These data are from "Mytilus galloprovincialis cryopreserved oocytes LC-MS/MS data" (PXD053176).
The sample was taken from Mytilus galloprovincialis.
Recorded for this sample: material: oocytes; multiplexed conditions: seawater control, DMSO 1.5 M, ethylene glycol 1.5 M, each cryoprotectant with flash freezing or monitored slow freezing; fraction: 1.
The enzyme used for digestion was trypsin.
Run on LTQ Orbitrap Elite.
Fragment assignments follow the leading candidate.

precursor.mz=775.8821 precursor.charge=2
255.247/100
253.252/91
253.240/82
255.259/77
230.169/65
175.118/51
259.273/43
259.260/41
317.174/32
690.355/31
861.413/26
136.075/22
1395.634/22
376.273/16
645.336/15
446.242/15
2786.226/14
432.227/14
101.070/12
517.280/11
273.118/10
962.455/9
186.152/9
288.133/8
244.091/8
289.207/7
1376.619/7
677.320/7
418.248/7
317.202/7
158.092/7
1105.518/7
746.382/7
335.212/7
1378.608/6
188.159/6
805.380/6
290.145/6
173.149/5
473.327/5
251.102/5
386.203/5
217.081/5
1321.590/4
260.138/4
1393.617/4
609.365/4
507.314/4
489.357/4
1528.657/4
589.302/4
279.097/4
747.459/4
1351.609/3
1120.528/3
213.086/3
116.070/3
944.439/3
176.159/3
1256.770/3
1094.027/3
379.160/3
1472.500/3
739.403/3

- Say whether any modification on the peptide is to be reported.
  Modified: yes (a TMT 6/10/11-plex tag on the N-terminus).

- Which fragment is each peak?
  175.118	y1
290.145	y2
589.302	y4
690.355	y5
805.380	y6
1105.518	y9
317.202	b1
446.242	b2
517.280	b3
645.336	b4
746.382	b5
861.413	b6
962.455	b7
158.092	y1-17
273.118	y2-17
386.203	y3-17
944.439	b7-18
289.207	a1
418.248	a2
101.070	immonium Q
230.169	tag ion

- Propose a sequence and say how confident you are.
  [+229.1629]-SEAQTDTWLDR
Assignment confidence: 99%
Runners-up: none

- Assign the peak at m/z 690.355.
  Peak at m/z 690.355, assigned y5: the last 5 residues (TWLDR), charge 1+.

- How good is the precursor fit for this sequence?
  Calculation gives m/z 775.8860, hence an error of -5.1 ppm.